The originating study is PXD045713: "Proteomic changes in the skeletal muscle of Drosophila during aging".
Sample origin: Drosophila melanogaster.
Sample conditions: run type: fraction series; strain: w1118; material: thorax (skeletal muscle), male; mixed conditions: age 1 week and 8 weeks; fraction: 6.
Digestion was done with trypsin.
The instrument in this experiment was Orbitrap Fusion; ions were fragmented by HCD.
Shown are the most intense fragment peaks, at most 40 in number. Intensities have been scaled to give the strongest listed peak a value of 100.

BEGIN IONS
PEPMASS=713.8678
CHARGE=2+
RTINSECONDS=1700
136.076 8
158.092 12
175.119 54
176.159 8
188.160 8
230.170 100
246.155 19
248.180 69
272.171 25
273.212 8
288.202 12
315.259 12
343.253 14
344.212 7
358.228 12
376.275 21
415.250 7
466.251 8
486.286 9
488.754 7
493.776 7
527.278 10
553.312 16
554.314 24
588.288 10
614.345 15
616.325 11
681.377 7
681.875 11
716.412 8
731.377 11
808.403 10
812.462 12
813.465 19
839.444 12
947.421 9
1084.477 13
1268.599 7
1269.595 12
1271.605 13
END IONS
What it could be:
* (+229.16)-LHTEEHFER [firm, 99%]
Elemental formula: C60[13C]4H96N17[15N]O19
Monoisotopic mass: 1425.7204 Da
Precursor error: +0.5 ppm
Matched intensity: 37%
Bond coverage: 5 of 8
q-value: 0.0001
Measured neutral mass: 1425.721 Da
Order not shown by the fragments: T3-E5, F7-E8
Labelled peaks:
175.12 y(1) +R
588.29 y(4) +HFE
947.42 y(7) +TEE
1084.48 y(8) +H
343.25 b(1) +(+229.16)-L
839.44 b(5)
488.75 b(6)++ +H
158.09 y(1)-NH3
315.26 a(1)
230.17 whole tag